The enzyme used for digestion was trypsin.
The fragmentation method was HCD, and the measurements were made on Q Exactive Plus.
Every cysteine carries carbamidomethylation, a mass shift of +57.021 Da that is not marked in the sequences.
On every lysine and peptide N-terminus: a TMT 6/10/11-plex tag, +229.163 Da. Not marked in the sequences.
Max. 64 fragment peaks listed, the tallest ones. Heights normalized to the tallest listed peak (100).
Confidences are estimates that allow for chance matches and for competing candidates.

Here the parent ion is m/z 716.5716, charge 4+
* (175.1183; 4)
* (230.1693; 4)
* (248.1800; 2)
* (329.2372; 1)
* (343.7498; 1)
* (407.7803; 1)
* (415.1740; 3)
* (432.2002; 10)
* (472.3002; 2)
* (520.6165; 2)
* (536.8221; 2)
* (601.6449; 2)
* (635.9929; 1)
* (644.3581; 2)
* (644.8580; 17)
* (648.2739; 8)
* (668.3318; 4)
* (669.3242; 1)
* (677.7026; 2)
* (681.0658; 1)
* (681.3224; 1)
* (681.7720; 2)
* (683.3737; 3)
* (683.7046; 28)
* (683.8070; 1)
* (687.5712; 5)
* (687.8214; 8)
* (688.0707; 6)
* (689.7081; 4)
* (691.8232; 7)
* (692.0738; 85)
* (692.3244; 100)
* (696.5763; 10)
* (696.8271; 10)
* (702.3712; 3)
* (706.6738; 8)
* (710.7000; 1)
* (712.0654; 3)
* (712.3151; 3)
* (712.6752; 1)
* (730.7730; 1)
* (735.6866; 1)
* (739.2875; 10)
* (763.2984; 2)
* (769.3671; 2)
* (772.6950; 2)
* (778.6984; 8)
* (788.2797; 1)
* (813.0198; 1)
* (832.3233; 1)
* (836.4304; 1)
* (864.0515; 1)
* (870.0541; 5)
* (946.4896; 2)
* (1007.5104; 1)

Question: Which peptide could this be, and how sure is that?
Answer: VKQEETDDRENMS(ph)DSEPCR
Probability: 99%

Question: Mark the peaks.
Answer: y1 175.12, cleaved tag 230.17, b1 329.24, b2²⁺ 343.75, b3²⁺ 407.78, y3-NH3 415.17, y3 432.20, b4²⁺ 472.30, b9³⁺ 520.62, b5²⁺ 536.82, b11³⁺ 601.64, b7²⁺ 644.86, y5 648.27, y11-H3PO4²⁺ 681.77, prec-H3PO4⁴⁺ 692.07, prec-H3PO4⁴⁺ 13C 692.32, b8²⁺ 702.37, prec-H2O⁴⁺ 712.07, prec-NH3⁴⁺ 712.32, y12-H3PO4²⁺ 739.29, y6 763.30, y12²⁺ 788.28, y7-H3PO4 832.32, b10-NH3²⁺ 836.43

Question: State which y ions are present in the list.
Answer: y1, y3, y5, y6 and y12.

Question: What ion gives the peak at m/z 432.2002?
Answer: m/z 432.2002 is assigned as y3, that is, the last 3 residues (PCR), charge 1+.

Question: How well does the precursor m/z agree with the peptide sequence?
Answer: Expected m/z 716.5715; deviation +0.2 ppm.